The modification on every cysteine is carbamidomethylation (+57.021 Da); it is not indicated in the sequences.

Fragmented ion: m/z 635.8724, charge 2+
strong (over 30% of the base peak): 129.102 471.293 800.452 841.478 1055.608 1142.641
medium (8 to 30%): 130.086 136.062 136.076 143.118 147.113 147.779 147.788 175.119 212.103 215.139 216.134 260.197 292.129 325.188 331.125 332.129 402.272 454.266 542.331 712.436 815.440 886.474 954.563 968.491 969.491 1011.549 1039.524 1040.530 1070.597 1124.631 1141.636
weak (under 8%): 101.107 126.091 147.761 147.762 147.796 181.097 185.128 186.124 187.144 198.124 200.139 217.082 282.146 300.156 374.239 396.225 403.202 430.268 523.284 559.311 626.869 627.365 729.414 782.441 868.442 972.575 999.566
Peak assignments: [(101.11, "a1"), (126.09, "K(ac)-NH3 immonium"), (129.10, "y1-H2O"), (130.09, "y1-NH3"), (143.12, "K(ac) immonium"), (147.11, "y1"), (187.14, "int. TI-CO"), (198.12, "b2-H2O"), (212.10, "int. PN"), (215.14, "int. TI"), (216.13, "b2"), (260.20, "y2"), (300.16, "b3-NH3"), (325.19, "int. PNI"), (374.24, "y3"), (396.23, "int. APNI"), (402.27, "a4"), (430.27, "b4"), (454.27, "y4-NH3"), (471.29, "y4"), (542.33, "y5"), (559.31, "b5"), (626.87, "prec-H2O 2+"), (627.37, "prec-NH3 2+"), (712.44, "y6"), (729.41, "b6"), (782.44, "b7-H2O"), (800.45, "b7"), (841.48, "y7"), (954.56, "y8"), (1011.55, "b9"), (1055.61, "y9"), (1124.63, "b10"), (1142.64, "y10")]
Suggested sequence: KSTIEK[+42.0106]APNIK (99%)
Molecular formula: C56H99N15O18; Theoretical neutral mass: 1269.7293 Da; Explained intensity: 69%; Backbone bonds with an ion: 10 of 10

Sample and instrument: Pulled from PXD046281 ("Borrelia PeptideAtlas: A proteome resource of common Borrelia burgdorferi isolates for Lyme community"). The sample comes from Borreliella burgdorferi. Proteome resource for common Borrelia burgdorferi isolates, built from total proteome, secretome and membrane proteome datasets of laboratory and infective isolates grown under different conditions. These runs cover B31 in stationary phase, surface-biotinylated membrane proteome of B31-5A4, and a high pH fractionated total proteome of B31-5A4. Cultured spirochetes; membrane proteins enriched by surface biotinylation, total proteome fractionated by high pH reversed-phase chromatography; tryptic digests analysed by LC-MS/MS (Q Exactive and other instruments). Sample conditions: run type: fraction series; strain: B31-5A4; extract: total proteome, high pH reversed-phase fractionation; fraction: fraction 3.